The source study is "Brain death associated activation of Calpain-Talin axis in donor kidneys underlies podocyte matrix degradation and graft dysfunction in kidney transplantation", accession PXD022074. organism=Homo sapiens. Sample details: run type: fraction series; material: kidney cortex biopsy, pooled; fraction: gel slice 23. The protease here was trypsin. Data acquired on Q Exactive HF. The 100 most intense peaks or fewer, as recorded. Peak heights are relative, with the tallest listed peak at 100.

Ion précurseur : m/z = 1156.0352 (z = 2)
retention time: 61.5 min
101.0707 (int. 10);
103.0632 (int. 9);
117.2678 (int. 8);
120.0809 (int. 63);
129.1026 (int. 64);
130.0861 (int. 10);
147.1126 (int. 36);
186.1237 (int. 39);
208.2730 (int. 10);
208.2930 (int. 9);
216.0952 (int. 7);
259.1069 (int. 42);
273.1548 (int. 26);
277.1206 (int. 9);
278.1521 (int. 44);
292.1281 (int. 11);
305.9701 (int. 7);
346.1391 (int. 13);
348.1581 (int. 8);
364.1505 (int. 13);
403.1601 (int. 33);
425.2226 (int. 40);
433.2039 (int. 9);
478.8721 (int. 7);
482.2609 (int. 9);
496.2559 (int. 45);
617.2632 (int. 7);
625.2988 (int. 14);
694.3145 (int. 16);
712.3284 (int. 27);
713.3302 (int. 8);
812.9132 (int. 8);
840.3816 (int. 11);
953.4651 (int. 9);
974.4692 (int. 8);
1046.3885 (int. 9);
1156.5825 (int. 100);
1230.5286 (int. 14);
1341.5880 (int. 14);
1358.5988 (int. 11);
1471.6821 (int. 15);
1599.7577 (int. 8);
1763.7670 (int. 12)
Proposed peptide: [+42.0106]-SFSGKYQLQSQENFEAFMK
Confidence in the match: firm, 99%
Modified residues: acetylation on the N-terminus; Calculated mass: 2310.0627 Da; Explained intensity: 76%; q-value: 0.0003; Source protein: Fatty acid-binding protein, liver (FABP1, P07148); Position in protein: 2-20; Taxon: Homo sapiens; Precursor neutral mass: 2310.056 Da; Residues the ladder does not order: S1-F2, G4-Y6, S10-F14
What each peak is:
imm(Q) 101.0707
imm(F) 120.0809
y1-H2O 129.1026
y1-NH3 130.0861
y1 147.1126
int(GK) 186.1237
int(QS) 216.0952
b2-H2O 259.1069
int(SGK) 273.1548
b2 277.1206
y2 278.1521
int(YQ) 292.1281
b3-H2O 346.1391
b3 364.1505
b4-H2O 403.1601
y3 425.2226
y4 496.2559
y5 625.2988
b6-H2O 694.3145
b6 712.3284
b6 iso1 713.3302
b7 840.3816
b8 953.4651
y16++ 974.4692
y10 1230.5286
y11-NH3 1341.5880
y11 1358.5988
y12 1471.6821
y13 1599.7577